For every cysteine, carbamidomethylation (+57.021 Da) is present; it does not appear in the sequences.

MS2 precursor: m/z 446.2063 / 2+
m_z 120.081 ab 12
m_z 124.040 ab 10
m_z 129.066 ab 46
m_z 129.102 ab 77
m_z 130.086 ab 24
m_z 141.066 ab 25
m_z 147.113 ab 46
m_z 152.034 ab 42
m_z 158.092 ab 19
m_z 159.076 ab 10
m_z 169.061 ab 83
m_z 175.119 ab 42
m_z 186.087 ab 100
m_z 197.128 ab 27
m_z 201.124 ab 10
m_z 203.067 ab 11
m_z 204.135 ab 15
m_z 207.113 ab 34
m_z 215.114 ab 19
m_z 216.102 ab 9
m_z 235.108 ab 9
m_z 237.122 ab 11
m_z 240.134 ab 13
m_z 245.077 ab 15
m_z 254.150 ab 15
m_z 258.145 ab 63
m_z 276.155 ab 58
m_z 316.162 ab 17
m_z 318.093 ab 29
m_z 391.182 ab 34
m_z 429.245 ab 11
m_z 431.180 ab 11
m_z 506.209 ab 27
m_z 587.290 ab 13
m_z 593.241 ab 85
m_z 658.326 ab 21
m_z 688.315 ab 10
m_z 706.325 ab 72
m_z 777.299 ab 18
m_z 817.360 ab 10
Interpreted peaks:
y1+: 147.113
y2+: 276.155
y3+: 391.182
y4+: 506.209
y5+: 593.241
y6+: 706.325
b2+: 186.087
y1-H2O+: 129.102
y1-NH3+: 130.086
y2-H2O+: 258.145
y6-H2O+: 688.315
y7-NH3+: 817.360
b2-NH3+: 169.061
a2+: 158.092
int(LS): 201.124
int(SD): 203.067
int(DE): 245.077
int(SDD): 318.093
int(LSDD): 431.180
Call: GQLSDDEK
Assignment confidence: high, 99%
Intensity explained: 65% | Bond coverage: 6 of 7 | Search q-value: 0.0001 | Organism: Mus musculus | Residues whose order the peaks leave open: G1-Q2

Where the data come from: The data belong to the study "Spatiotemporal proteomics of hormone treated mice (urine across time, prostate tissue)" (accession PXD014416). This one is from Mus musculus. Recorded for this sample: material: prostate; treatment: untreated; time: 8 weeks. Cleavage enzyme: trypsin. Recorded with HCD fragmentation (instrument: Q Exactive).